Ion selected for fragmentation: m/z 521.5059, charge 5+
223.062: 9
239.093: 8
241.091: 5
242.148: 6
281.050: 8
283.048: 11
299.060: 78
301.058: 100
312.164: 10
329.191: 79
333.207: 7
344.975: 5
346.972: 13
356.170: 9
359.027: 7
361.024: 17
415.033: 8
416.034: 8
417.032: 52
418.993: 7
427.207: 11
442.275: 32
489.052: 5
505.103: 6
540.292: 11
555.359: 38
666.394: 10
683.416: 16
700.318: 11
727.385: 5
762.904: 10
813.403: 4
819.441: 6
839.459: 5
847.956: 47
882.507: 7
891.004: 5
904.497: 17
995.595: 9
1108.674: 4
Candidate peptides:
* AFHALC[Carbamidomethyl]LGSGGLRLALGLLQLLPGR	secure, 99%
Modified residues: carbamidomethylation on C6
Elemental formula: C118H199N35O29S
Monoisotopic mass: 2602.4894 Da
Share of listed intensity explained: 46%
Bonds covered: 14 of 24
From protein: G-protein coupled receptor 143 (GPR143, P51810)
Neutral mass: 2602.493 Da
Residues the ladder does not order: A1-H3, G8-L14, P23-R25
Peak annotations: 242.148 = internal LQ | 312.164 = y3-NH3 | 329.191 = y3 | 356.170 = b3 | 427.207 = b4 | 442.275 = y4 | 540.292 = b5 | 555.359 = y5 | 666.394 = y6-NH3 | 683.416 = y6 | 700.318 = b6 | 727.385 = b14(2+) | 762.904 = b15(2+) | 813.403 = b7 | 819.441 = b16(2+) | 847.956 = b17(2+) | 904.497 = b18(2+)

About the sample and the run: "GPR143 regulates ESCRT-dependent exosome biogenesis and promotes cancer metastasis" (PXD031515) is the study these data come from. organism=Homo sapiens. The measurements were made on Q Exactive.